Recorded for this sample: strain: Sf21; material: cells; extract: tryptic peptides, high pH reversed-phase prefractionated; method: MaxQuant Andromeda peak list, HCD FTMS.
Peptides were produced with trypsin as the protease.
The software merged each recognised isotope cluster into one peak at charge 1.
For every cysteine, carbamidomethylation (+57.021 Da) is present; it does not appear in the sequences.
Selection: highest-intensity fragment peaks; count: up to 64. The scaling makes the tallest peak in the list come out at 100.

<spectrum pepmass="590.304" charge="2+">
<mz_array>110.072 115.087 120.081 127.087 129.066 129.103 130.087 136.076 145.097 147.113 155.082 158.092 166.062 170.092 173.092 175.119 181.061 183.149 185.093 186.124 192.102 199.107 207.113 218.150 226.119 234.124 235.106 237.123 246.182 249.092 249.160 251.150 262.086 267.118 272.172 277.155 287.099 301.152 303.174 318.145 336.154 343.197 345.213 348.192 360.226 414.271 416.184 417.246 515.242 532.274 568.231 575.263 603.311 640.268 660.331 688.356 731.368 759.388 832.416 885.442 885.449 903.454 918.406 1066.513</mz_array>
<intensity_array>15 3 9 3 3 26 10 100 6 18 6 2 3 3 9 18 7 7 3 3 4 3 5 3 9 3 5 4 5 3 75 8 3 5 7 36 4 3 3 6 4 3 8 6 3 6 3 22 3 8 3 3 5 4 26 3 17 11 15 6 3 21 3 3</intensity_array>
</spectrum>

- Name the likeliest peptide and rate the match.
  LYATAGADGNVK
ID confidence: firm

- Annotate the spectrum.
  129.066	int(AG)
129.103	y1-H2O
130.087	y1-NH3
136.076	immonium Y
145.097	int(AT-CO)
147.113	y1
155.082	int(AT-H2O)
173.092	int(AT)
207.113	int(YA-CO)
235.106	int(YA)
246.182	y2
249.160	a2
277.155	b2
287.099	int(DGN)
301.152	int(ATAG)
318.145	int(YAT-H2O)
336.154	int(YAT)
343.197	y3-NH3
348.192	b3
360.226	y3
417.246	y4
515.242	y5-NH3
532.274	y5
603.311	y6
660.331	y7
731.368	y8
832.416	y9
885.442	y10-H2O
903.454	y10
1066.513	y11

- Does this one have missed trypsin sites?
  No missed sites.

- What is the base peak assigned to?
  Peak at m/z 136.076, assigned immonium Y: the immonium ion of tyrosine.